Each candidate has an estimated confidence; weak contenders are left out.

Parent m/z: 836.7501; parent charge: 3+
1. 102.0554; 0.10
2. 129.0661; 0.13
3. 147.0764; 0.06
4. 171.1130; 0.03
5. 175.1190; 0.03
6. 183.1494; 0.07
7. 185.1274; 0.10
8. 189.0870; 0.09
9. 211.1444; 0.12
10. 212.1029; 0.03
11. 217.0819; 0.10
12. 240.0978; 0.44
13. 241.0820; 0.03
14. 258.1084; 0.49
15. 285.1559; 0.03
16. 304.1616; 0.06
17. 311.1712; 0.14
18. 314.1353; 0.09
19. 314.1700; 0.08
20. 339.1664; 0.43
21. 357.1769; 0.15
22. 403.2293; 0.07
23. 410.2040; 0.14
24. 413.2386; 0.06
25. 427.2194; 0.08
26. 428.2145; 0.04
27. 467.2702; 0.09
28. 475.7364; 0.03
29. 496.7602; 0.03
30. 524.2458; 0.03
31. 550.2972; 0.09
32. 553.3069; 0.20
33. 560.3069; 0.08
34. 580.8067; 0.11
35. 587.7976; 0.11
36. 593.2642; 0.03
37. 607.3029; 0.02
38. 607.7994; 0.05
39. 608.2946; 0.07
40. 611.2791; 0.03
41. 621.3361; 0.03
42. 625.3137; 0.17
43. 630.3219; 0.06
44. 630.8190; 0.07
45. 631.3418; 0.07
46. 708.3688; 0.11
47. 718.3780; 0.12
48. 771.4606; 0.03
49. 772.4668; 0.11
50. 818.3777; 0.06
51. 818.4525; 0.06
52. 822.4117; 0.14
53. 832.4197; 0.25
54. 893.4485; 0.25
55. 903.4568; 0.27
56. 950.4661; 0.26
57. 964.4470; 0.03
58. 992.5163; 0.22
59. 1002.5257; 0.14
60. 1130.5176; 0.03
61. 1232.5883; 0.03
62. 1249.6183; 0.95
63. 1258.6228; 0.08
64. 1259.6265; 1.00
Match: KSTYYITGESKEQVANSAFVER selected as M+1
Chance of being right: 85%
Could also be: something unlisted (15%)
Modifications: none | Chemical formula: C110H171N29O38 | Monoisotopic mass: 2506.2340 Da | Measured neutral mass: 2507.228 Da (M+1 peak)
Ion assignments: 102.06 [imm(E)], 175.12 [y1+], 285.16 [int. VAN], 304.16 [y2+], 311.17 [y5++], 339.17 [int. EQV-H2O], 357.18 [int. EQV], 403.23 [y3+], 428.21 [int. EQVA], 496.76 [y9++], 550.30 [y4+], 621.34 [y5+], 625.31 [y11++], 708.37 [y6+], 822.41 [y7+], 893.45 [y8+], 992.52 [y9+], 1232.59 [y11-NH3+], 1249.62 [y11+], 1258.62 [b11+], 1259.63 [b11+ isotope]

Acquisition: In terms of species, the sample is from Homo sapiens. The sample: material: cells; strain: 143B.TK- and its rho0 derivative (mixed); method: SILAC labelling, Q Exactive; silac mix: rho0 cells versus parental 143B.TK- cells. Note that fragmentation was by HCD.